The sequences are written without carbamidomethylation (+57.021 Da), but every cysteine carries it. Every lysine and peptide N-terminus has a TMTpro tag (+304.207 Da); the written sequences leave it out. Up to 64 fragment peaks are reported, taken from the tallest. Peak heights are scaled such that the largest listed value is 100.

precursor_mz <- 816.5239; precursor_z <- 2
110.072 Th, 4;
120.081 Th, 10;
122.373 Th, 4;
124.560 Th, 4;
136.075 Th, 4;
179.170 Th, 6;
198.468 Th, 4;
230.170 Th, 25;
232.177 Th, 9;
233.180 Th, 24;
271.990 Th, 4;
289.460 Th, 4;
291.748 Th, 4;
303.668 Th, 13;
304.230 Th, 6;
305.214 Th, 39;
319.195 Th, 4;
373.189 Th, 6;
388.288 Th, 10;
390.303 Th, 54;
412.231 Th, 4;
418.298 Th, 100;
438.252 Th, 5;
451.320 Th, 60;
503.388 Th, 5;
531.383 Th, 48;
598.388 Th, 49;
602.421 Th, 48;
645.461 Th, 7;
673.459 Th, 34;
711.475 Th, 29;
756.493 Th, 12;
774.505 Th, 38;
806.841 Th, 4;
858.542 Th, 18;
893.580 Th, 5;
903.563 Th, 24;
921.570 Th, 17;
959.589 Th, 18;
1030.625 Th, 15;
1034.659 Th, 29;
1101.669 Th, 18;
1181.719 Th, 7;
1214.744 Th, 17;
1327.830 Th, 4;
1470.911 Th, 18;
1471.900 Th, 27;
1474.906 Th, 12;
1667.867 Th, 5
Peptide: IIAATFLFK - 99%
Molecular formula: C68[13C]14H132N12[15N]4O17; Theoretical neutral mass: 1631.0307 Da; Cleavages seen: 8 of 8; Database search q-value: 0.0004; Protein match: Isopentenyl-diphosphate Delta-isomerase 1 (IDI1, Q13907); Residues: 199-207
Matched peaks:
451.320: y_1
598.388: y_2
711.475: y_3
858.542: y_4
959.589: y_5
1030.625: y_6
1101.669: y_7
1214.744: y_8
418.298: b_1
531.383: b_2
602.421: b_3
673.459: b_4
774.505: b_5
921.570: b_6
1034.659: b_7
1181.719: b_8
756.493: b_5-H2O
903.563: b_6-H2O
390.303: a_1
503.388: a_2
645.461: a_4
893.580: a_6
120.081: immonium F
305.214: whole tag

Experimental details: Sample source (organism): Homo sapiens. Conditions of this sample: material: cells; health: childhood B cell precursor acute lymphoblastic leukemia; extract: soluble protein after heat treatment; fraction: 56. The digest was prepared with trypsin. Fragmentation by HCD; spectra measured on Q Exactive HF.